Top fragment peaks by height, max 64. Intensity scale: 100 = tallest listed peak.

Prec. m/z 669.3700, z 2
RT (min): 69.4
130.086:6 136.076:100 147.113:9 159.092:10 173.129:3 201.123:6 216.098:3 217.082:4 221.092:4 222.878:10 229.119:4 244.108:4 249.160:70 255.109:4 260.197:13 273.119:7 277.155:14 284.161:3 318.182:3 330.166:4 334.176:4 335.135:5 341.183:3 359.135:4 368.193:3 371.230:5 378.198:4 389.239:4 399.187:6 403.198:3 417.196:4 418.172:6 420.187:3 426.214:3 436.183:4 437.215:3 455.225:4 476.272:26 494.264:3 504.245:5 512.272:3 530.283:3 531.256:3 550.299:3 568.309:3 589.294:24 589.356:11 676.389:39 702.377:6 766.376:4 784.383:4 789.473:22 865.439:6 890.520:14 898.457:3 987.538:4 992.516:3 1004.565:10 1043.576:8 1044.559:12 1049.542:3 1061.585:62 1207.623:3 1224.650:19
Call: IYGNTLSISE[Methyl]VK
Assignment confidence: 0.40
Peak identities: 136.076 is Y immonium, 249.160 is a2, 1061.585 is y10, 676.389 is y6, 476.272 is y4, 789.473 is y7, 1224.650 is y11, 277.155 is b2, 890.520 is y8, 1044.559 is y10-NH3, 589.356 is y5, 1004.565 is y9, 147.113 is y1, 1043.576 is y10-H2O, 273.119 is internal GNT, 201.123 is internal LS, 130.086 is y1-NH3, 371.230 is y3-H2O, 335.135 is internal YGN, 334.176 is b3, 255.109 is internal GNT-H2O, 389.239 is y3, 221.092 is internal YG, 987.538 is y9-NH3, 330.166 is internal SE[Methyl]V, 436.183 is internal YGNT, 1207.623 is y11-NH3, 216.098 is internal NT, 173.129 is internal LS-CO, 531.256 is b5-H2O

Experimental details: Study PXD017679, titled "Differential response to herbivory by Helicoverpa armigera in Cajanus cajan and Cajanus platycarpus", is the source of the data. In terms of species, the sample is from Cajanus cajan. Conditions of this sample: material: leaf. Digestion was done with trypsin. Acquired on Q Exactive HF.